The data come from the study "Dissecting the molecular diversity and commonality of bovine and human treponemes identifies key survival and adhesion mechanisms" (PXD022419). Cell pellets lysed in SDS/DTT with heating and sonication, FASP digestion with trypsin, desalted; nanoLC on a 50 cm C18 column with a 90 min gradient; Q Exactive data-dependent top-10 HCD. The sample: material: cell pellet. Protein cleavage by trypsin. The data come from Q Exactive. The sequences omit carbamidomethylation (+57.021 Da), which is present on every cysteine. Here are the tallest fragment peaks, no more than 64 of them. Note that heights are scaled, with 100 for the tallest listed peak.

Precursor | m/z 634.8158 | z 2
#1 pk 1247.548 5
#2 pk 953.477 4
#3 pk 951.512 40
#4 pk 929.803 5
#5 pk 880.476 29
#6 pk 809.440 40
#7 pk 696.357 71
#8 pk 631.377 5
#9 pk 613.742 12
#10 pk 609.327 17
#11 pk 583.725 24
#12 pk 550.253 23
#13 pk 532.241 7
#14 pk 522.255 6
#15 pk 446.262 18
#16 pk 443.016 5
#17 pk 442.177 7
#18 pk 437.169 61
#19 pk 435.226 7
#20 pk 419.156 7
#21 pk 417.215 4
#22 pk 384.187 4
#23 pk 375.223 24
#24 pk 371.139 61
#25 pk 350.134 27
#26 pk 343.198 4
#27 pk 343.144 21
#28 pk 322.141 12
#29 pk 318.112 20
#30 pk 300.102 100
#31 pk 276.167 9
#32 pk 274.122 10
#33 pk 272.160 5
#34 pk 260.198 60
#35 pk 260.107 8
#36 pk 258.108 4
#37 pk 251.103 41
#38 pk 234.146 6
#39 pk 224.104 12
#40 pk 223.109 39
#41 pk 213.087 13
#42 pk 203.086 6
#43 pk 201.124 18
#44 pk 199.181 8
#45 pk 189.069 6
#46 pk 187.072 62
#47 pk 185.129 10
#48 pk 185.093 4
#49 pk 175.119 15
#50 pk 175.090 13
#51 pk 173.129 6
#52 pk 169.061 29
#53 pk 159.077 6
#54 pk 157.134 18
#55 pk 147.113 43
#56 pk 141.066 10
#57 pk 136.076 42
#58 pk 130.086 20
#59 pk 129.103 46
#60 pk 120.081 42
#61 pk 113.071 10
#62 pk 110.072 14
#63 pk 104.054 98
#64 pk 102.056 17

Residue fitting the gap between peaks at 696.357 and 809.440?
Spacing 113.083 -> leucine or isoleucine (L/I), residue mass 113.084.

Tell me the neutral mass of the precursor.
1267.617 Da; that is (m/z − 1.00728) times 2.

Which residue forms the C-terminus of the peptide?
Residue: lysine (K).

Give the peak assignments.
- y1+ +K, 147.113
- y2+ +I, 260.198
- y3+ +D, 375.223
- y4+ +A, 446.262
- y5+ +Y, 609.327
- y6+ +S, 696.357
- y7+ +I, 809.440
- y8+ +A, 880.476
- y9+ +A, 951.512
- b2+ +EG, 187.072
- b3+ +M, 318.112
- y1-H2O+, 129.103
- y1-NH3+, 130.086
- b2-H2O+, 169.061
- b3-H2O+, 300.102
- b4-H2O+, 371.139
- b5-H2O+, 442.177
- a1+, 102.056
- a2+, 159.077
- int(AI-CO), 157.134
- int(IS-CO), 173.129
- int(MA-CO), 175.090
- int(AI), 185.129
- int(GM), 189.069
- int(IS), 201.124
- int(MA), 203.086
- int(SY-CO), 223.109
- int(SY), 251.103
- int(GMA), 260.107
- int(AIS), 272.160
- int(MAA), 274.122
- int(SYA), 322.141
- int(AAIS), 343.198
- int(YAD), 350.134
- int(AISY), 435.226
- int(SYAD), 437.169
- M immonium, 104.054
- Y immonium, 136.076

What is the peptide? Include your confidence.
EGMAAISYADIK 99%